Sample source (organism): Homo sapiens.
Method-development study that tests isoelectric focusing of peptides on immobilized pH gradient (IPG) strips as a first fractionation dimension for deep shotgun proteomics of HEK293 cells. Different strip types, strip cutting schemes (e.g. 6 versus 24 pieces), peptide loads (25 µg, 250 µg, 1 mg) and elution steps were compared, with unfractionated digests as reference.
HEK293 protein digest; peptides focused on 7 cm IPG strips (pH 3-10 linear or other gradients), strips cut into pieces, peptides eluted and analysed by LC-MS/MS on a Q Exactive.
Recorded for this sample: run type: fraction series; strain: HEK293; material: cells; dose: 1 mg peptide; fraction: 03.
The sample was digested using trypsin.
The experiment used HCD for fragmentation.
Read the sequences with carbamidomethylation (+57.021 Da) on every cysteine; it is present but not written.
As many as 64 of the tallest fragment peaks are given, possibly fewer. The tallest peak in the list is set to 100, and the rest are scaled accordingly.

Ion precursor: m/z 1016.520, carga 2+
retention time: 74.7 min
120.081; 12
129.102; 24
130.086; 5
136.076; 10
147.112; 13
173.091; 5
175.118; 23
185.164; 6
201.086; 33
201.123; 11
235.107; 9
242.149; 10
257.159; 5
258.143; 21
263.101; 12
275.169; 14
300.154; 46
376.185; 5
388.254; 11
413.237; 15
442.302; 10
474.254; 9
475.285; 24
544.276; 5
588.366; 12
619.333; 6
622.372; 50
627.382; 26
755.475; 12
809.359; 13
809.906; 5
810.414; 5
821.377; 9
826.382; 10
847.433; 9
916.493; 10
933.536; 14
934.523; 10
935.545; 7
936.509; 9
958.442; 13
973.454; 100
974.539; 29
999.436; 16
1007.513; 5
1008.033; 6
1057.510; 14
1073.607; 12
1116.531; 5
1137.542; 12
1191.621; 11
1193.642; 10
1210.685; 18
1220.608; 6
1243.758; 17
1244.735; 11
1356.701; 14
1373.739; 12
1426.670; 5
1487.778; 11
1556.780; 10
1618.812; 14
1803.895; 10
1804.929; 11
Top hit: AEVIMNYHVGETVLSLQK via the M+1 peak (prob. 90%)
Source protein: Splicing factor 3B subunit 3 (SF3B3, Q15393)
Protein's organism: Homo sapiens
Observed mass: 2031.025 Da (M+1 peak)
Ion assignments:
y_1-H2O 129.102
y_1-NH3 130.086
imm Y 136.076
y_1 147.112
a_2 173.091
b_2 201.086
TV internal 201.123
LQ internal 242.149
y_2-H2O 257.159
y_2-NH3 258.143
y_2 275.169
b_3 300.154
y_3 388.254
b_4 413.237
y_4 475.285
b_5 544.276
y_5 588.366
y_14(2+) 809.906
y_14(2+) 13C 810.414
b_7 821.377
b_8 958.442
y_9 974.539
prec-NH3(2+) 1007.513
b_9 1057.510
y_10 1073.607
y_11-NH3 1193.642
y_11 1210.685
y_12-NH3 1356.701
y_12 1373.739
b_13-NH3 1426.670
y_13 1487.778
b_14 1556.780
y_14 1618.812